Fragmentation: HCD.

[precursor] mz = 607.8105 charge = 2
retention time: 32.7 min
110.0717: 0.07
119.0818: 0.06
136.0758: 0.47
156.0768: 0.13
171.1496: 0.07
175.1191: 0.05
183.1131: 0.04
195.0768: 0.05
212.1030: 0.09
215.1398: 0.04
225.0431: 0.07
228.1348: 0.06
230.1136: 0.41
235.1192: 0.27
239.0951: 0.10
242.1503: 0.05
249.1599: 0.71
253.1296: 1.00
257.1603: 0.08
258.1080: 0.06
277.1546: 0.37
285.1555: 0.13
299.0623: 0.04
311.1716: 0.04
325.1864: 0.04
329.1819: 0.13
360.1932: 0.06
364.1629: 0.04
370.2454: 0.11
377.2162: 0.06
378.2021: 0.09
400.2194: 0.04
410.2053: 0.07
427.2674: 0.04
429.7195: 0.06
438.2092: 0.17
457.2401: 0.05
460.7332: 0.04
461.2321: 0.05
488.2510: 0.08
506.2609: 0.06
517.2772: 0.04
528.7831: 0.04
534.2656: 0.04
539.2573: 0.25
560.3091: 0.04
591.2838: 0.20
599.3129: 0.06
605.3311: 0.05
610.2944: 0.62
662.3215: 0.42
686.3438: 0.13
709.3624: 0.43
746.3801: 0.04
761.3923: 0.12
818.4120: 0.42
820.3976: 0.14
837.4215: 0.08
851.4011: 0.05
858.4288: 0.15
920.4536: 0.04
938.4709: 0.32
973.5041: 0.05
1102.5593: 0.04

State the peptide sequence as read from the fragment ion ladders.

The neutral mass is 1213.606 Da for the 2+ precursor at m/z 607.8105.

In the y series, reading runs from the C-terminus and begins at water plus a proton (19.018):
y1 156.0768: +137.0590 = H
y2 253.1296: +97.0528 = P
y4 438.2092: +185.0796 = a gap (could be A + N, or G + Q, in either order)
y5 539.2573: +101.0481 = T
y6 610.2944: +71.0371 = A
y7 709.3624: +99.0680 = V
y8 837.4215: +128.0591 = Q
y9 938.4709: +101.0494 = T
Last y ion to MH+: 276.14 = a gap (could be L/I + Y, in either order)

The b series goes from the N-terminus, and its starting value is a proton (1.007):
b2 277.1546: +276.1473 = a gap (could be L/I + Y, in either order)
b3 378.2021: +101.0475 = T
b4 506.2609: +128.0588 = Q
b5 605.3311: +99.0702 = V

What the steps support is [276.1473 Da]TQVAT[185.0796 Da]PH; they leave the rest open.

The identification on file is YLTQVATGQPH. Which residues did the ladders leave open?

The gap of 276.1473 is YL, calculated 276.147.
The gap of 185.0796 is GQ, calculated 185.080.
Whole peptide: calculated 1213.609 Da, measured 1213.606.

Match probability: 99%
Assigned peaks:
mz,ion
110.0717,Imm-H
136.0758,Imm-Y
156.0768,y1
212.1030,int. TQ-H2O
215.1398,int. LT
228.1348,int. QV
230.1136,int. TQ
235.1192,y2-H2O
249.1599,a2
253.1296,y2
277.1546,b2
311.1716,int. TQV-H2O
329.1819,int. TQV
360.1932,b3-H2O
364.1629,y3-NH3
378.2021,b3
400.2194,int. TQVA
410.2053,y8-H2O^2
438.2092,y4
460.7332,y9-H2O^2
488.2510,b4-H2O
506.2609,b4
517.2772,y10-H2O^2
539.2573,y5
605.3311,b5
610.2944,y6
709.3624,y7
820.3976,y8-NH3
837.4215,y8
920.4536,y9-H2O
938.4709,y9